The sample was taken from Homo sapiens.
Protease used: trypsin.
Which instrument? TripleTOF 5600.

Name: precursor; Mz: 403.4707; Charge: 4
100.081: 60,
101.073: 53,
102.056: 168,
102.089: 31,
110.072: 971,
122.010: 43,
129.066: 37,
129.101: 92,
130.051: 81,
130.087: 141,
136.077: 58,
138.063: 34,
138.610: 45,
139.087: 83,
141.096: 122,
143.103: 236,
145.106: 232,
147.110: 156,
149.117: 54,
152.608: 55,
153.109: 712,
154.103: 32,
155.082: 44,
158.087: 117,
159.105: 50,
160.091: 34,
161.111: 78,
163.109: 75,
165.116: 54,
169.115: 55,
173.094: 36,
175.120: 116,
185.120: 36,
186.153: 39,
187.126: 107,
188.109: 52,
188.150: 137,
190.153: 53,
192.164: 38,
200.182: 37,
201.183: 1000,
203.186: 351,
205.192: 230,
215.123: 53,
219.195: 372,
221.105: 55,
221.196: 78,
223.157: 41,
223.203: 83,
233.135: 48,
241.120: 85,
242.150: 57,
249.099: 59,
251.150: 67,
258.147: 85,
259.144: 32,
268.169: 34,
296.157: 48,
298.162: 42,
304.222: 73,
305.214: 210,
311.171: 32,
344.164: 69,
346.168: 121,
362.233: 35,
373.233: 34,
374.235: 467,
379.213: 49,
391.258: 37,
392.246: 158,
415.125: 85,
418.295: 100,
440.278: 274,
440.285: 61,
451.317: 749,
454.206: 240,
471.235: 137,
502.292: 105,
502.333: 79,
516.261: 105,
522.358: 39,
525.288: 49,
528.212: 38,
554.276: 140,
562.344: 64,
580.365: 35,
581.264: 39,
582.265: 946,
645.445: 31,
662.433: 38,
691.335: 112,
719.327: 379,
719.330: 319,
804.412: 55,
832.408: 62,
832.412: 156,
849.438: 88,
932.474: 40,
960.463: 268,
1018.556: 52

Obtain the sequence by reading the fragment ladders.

The 4+ precursor at m/z 403.4707 corresponds to a neutral mass of 1609.854 Da.

b ions: N-terminus first, starting mass one proton (1.007):
b1 454.206: +453.199 = C(+45.99) with the terminal +304.21
b2 582.265: +128.059 = Q
b3 719.327: +137.062 = H
b4 832.412: +113.085 = L/I
b5 960.463: +128.051 = Q
From the last b ion up to MH+ less water: 632.39 = an unread stretch

Putting the steps together: (itraq8)-C(mmts)QHLQ{632.39}. This is not a full sequence. Read L as L or I.

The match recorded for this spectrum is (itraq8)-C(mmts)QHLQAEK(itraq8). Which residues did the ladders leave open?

The gap of 632.39 is AEK(itraq8), calculated 632.380.
Total: 1609.853 Da calculated, 1609.854 Da from the precursor.

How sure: firm
Assigned peaks:
ion	m/z
y1	451.317
y2	580.365
b1	454.206
b2	582.265
b3	719.327
b4	832.412
b5	960.463
b6²⁺	516.261
y2-H2O	562.344
a2	554.276
a3	691.335
a4	804.412
a5	932.474
immonium E	102.056
immonium H	110.072
intact tag	305.214